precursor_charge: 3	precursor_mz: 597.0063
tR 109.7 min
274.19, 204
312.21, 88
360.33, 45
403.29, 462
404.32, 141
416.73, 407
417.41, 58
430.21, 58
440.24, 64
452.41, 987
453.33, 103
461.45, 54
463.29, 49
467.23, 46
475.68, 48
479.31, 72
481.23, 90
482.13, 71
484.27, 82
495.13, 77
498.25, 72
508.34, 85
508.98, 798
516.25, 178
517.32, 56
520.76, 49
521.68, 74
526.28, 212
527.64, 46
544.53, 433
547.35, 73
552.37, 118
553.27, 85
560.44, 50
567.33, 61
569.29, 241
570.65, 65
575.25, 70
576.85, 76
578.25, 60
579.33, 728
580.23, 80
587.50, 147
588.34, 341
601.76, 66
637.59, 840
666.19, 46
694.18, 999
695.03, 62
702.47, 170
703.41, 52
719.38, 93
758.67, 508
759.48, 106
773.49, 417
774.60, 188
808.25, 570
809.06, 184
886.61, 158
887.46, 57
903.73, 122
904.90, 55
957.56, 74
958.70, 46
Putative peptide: [TMTpro]-DDALLAIADALEVR - high, 99%
Chemical formula: C72[13C]7H134N18[15N]2O26
Precursor error: +1.0 ppm
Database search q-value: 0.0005
Protein: Gamma-glutamyl phosphate reductase (proA, A0A5P2B9A8)
Protein positions: 39-52
Precursor neutral mass: 1787.997 Da
Identified fragments: [(274.19, "y2"), (403.29, "y3"), (404.32, "y3 M+1"), (479.31, "y9^2"), (508.98, "b7^2"), (516.25, "y4"), (544.53, "b8^2"), (587.50, "y5"), (588.34, "b3-H2O"), (637.59, "b10^2"), (694.18, "b11^2"), (702.47, "y6"), (703.41, "y6 M+1"), (719.38, "b4"), (758.67, "b12^2"), (773.49, "y7"), (774.60, "y7 M+1"), (808.25, "b13^2"), (886.61, "y8"), (887.46, "y8 M+1"), (903.73, "b6"), (904.90, "b6 M+1"), (957.56, "y9"), (958.70, "y9 M+1")]

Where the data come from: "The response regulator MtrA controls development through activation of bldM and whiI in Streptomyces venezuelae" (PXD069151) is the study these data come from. The material is from Streptomyces venezuelae. Experimental condition: strain: NRRL B-65442; material: mycelium from agar colonies; time: 5 days; mixed channels: wild type and mtrA deletion, each on MYM agar and R2YE agar; genome: NZ_CP018074.1. Digestion was done with trypsin. MS/MS on Orbitrap Eclipse, fragmentation by CID. Expect fragment mass errors of up to 0.5 m/z.